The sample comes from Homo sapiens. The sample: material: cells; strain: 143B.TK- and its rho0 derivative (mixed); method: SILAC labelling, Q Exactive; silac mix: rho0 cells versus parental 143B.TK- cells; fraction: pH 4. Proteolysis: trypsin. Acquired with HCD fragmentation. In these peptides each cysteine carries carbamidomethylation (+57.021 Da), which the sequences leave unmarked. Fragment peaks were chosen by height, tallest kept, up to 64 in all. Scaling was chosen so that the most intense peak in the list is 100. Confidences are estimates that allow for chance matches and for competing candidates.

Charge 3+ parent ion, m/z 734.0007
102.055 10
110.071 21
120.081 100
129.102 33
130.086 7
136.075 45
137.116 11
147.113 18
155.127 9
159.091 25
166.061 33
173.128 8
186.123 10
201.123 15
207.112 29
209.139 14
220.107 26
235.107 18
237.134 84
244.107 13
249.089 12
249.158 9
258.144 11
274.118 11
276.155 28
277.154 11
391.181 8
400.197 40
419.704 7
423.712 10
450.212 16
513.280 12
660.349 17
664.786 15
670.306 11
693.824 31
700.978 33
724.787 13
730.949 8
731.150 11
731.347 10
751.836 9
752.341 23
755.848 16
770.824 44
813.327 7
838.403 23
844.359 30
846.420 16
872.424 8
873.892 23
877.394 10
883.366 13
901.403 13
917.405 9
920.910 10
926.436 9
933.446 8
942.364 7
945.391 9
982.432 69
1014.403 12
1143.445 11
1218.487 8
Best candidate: VHYLFPDGKEMAEEYDEK
Assignment confidence: near certain, 99%
Competing matches: none in contention
Chemical formula: C99H142N22O33S | Matched intensity: 57% | Backbone bonds with an ion: 12 of 17 | From protein: Protein DPCD (DPCD, Q9BVM2) | Taxon: Homo sapiens | Order not shown by the fragments: P6-D7, G8-K9, A12-Y15
Ions assigned: imm. E (102.055) | imm. H (110.071) | imm. F (120.081) | y1-H2O (129.102) | y1-NH3 (130.086) | imm. Y (136.075) | y1 (147.113) | internal-GK (186.123) | a2 (209.139) | b2 (237.134) | internal-YL-CO (249.158) | y2-H2O (258.144) | y2 (276.155) | internal-YL (277.154) | y3 (391.181) | b3 (400.197) | b4 (513.280) | b5 (660.349) | y11++ (664.786) | y17+++ (700.978) | y13++ (770.824) | y14++ (844.359) | b7 (872.424) | y7 (883.366) | y16++ (982.432) | y8 (1014.403) | y9 (1143.445)